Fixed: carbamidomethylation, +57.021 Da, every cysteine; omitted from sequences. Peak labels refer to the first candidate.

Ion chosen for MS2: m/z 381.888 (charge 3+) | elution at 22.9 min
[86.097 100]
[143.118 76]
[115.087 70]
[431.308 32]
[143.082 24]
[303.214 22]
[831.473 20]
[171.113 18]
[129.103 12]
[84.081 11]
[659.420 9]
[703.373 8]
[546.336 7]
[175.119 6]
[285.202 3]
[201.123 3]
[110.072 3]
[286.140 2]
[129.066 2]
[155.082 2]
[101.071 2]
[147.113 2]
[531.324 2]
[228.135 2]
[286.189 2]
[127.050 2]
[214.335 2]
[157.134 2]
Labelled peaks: 147.11 is y1+, 303.21 is y2+, 431.31 is y3+, 546.34 is y4+, 659.42 is y5+, 831.47 is y7+, 143.08 is b2+, 129.10 is y1-H2O+, 285.20 is y2-H2O+, 286.19 is y2-NH3+, 115.09 is a2+, 101.07 is internal AG-CO, 129.07 is internal AG, 143.12 is internal GL-CO, 171.11 is internal GL, 228.14 is internal GLG, 286.14 is internal LGD, 84.08 is Imm-K-NH3, 86.10 is Imm-L/I
Putative peptide: AAGLGDLDKRK (confident)
Chemical formula: C48H86N16O16
Calculated monoisotopic mass: 1142.6408 Da
Share of listed intensity explained: 93%
Bond coverage: 7 of 10
Measured neutral mass: 1142.642 Da

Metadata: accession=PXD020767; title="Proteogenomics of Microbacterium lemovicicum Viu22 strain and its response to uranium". Sample from Microbacterium sp. LEw-1055. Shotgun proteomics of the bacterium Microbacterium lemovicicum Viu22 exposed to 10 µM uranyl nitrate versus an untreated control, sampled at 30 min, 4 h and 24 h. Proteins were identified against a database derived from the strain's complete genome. Sample details: strain: Viu22. Proteolysis was carried out with trypsin. The instrument was Q Exactive HF.